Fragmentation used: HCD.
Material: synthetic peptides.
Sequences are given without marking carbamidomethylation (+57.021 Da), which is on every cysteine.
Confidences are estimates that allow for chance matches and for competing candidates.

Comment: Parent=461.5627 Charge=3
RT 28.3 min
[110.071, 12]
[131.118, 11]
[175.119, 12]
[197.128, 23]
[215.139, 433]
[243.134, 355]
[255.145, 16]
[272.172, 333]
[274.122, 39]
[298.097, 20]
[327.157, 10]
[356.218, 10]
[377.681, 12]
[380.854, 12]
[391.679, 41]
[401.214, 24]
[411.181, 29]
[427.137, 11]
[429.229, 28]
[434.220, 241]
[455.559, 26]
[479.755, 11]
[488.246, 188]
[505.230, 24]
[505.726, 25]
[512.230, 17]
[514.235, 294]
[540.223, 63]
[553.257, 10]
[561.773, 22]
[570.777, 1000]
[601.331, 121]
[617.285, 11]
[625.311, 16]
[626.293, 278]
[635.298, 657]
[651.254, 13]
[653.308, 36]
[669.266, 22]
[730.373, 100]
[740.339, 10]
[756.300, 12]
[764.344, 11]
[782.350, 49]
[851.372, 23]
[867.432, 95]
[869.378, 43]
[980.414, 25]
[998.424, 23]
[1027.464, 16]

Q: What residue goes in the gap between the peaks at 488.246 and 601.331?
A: Observed difference: 113.085. Matching residue: leucine or isoleucine (L/I). Residue mass: 113.084.

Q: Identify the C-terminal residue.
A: Arginine (R)

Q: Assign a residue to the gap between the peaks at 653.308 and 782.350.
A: Gap 129.042: glutamate (E), residue mass 129.043.

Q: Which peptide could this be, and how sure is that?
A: LEICHEISEPR - 99%

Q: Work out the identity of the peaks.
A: H immonium at 110.071, y1 at 175.119, a2 at 215.139, b2 at 243.134, y2-NH3 at 255.145, y2 at 272.172, int IC at 274.122, int CH at 298.097, b5^2 at 327.157, b3 at 356.218, y9^3 at 380.854, b6^2 at 391.679, y3 at 401.214, int ICH at 411.181, int CHE at 427.137, y7^2 at 434.220, parent-H2O^3 at 455.559, y4 at 488.246, y8-H2O^2 at 505.230, y8-NH3^2 at 505.726, y8^2 at 514.235, int EICH at 540.223, y9-H2O^2 at 561.773, y9^2 at 570.777, y5 at 601.331, a5 at 625.311, y10-H2O^2 at 626.293, y10^2 at 635.298, b5 at 653.308, y6 at 730.373, b6-H2O at 764.344, b6 at 782.350, y7 at 867.432, y8 at 1027.464